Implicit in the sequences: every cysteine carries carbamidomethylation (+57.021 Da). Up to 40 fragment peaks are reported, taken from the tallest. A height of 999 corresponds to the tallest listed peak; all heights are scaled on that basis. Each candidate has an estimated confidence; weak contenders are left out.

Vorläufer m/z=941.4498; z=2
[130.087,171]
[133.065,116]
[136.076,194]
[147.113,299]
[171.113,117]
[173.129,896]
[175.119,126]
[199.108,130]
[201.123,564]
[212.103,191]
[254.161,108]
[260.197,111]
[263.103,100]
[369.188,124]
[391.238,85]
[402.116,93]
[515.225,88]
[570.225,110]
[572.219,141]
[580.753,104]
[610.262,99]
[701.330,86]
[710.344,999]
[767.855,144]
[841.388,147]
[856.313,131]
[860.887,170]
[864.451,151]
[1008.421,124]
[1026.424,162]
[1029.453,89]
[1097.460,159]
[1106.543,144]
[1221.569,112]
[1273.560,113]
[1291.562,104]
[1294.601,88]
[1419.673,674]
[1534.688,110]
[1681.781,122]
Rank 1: SIFDPTDEEARTEMLK
Certainty: confident
Modified residues: none; Elemental formula: C80H128N20O30S; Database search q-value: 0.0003; Protein match: Hydroxyacid-oxoacid transhydrogenase, mitochondrial (hphd-1, Q9U2M4); Protein positions: 294-309
Peaks accounted for:
[130.087,171] = y1-17
[133.065,116] = ?
[136.076,194] = ?
[147.113,299] = y1
[171.113,117] = internal-PT-28
[173.129,896] = a2
[175.119,126] = ?
[199.108,130] = internal-PT
[201.123,564] = b2
[212.103,191] = ?
[254.161,108] = ?
[260.197,111] = y2
[263.103,100] = internal-FD
[369.188,124] = ?
[391.238,85] = y3
[402.116,93] = ?
[515.225,88] = ?
[570.225,110] = ?
[572.219,141] = internal-PTDEE
[580.753,104] = ?
[610.262,99] = ?
[701.330,86] = y12-18^2
[710.344,999] = y12^2
[767.855,144] = y13^2
[841.388,147] = y14^2
[856.313,131] = ?
[860.887,170] = ?
[864.451,151] = ?
[1008.421,124] = ?
[1026.424,162] = ?
[1029.453,89] = ?
[1097.460,159] = ?
[1106.543,144] = y9
[1221.569,112] = y10
[1273.560,113] = ?
[1291.562,104] = ?
[1294.601,88] = ?
[1419.673,674] = y12
[1534.688,110] = y13
[1681.781,122] = y14

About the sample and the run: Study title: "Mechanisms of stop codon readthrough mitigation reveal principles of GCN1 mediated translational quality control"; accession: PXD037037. Organisms in this study: Caenorhabditis elegans and Homo sapiens. Peptides were produced with trypsin as the protease. Fragmentation was carried out by HCD, with Q Exactive HF as the instrument.